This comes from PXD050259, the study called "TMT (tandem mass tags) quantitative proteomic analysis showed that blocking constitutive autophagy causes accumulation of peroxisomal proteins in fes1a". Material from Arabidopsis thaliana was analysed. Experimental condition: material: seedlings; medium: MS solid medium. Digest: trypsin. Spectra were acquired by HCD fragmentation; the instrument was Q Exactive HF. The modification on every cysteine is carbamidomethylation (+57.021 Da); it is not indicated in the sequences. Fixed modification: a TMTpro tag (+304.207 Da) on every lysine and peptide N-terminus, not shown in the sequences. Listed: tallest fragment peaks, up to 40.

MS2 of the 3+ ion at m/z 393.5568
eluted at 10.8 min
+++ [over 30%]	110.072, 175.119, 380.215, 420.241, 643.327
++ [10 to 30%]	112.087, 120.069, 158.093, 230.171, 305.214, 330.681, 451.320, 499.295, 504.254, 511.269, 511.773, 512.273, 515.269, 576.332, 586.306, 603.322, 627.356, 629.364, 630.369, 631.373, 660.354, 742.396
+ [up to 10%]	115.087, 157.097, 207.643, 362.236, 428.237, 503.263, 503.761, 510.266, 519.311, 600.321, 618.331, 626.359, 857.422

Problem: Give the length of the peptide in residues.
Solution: 8 residues.

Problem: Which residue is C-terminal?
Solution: R, that is, arginine.

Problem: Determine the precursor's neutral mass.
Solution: 1177.649 Da = 3 × (m/z − 1.00728).

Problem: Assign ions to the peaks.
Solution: 175.12 -> y1, 660.35 -> y6, 330.68 -> y6++, 380.22 -> y7++, 420.24 -> b1, 519.31 -> b2, 576.33 -> b3, 158.09 -> y1-NH3, 428.24 -> y3-NH3, 515.27 -> y4-NH3, 586.31 -> y5-NH3, 643.33 -> y6-NH3, 742.40 -> y7-NH3, 629.36 -> b4-H2O, 157.10 -> internal VG, 112.09 -> imm R-NH3, 305.21 -> intact tag

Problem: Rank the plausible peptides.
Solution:
1. DVGASNRR (prob. 99%)

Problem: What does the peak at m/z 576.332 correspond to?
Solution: It is b3 at m/z 576.332: the first 3 residues (DVG), charge 1+.

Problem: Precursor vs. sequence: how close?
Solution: Since the calculated m/z is 393.5569, the error works out to -0.2 ppm.

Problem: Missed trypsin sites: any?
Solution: Yes, 1; the enzyme did not cut after R7.

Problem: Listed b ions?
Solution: b1, b2 and b3.